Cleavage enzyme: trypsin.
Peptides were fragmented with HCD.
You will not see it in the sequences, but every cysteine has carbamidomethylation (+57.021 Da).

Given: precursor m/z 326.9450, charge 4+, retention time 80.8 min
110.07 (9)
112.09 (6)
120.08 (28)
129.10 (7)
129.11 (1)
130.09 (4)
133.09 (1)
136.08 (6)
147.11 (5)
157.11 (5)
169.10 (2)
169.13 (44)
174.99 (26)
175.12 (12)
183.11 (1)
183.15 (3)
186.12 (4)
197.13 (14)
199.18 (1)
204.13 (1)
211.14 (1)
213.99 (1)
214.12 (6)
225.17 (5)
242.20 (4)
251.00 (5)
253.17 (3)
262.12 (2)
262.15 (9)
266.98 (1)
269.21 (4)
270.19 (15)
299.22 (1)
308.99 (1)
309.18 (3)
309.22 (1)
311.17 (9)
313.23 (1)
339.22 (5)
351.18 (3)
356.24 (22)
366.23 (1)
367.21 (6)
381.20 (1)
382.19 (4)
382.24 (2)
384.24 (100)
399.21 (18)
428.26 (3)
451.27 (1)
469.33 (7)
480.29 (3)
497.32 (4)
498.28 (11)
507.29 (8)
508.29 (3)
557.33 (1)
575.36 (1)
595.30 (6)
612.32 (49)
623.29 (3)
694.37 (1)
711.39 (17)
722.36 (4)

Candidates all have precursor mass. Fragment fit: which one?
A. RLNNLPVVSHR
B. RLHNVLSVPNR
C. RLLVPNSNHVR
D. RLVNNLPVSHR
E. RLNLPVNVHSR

E

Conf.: high, 99%
Peak labels: y1 = 175.12, y2 = 262.15, y3 = 399.21, y4 = 498.28, y5 = 612.32, y6 = 711.39, b2 = 270.19, b3 = 384.24, b4 = 497.32, y1-18 = 157.11, y3-18 = 381.20, y3-17 = 382.19, y5-17 = 595.30, y6-17 = 694.37, b2-17 = 253.17, b3-18 = 366.23, b3-17 = 367.21, b4-17 = 480.29, a1 = 129.11, a2 = 242.20, a3 = 356.24, a4 = 469.33, int(PV-28) = 169.13, int(LP-28) = 183.15, int(VN-28) = 186.12, int(PV) = 197.13, int(LP) = 211.14, int(VN) = 214.12, int(PVN) = 311.17, int(NVH) = 351.18, H immonium = 110.07, R-17 immonium = 112.09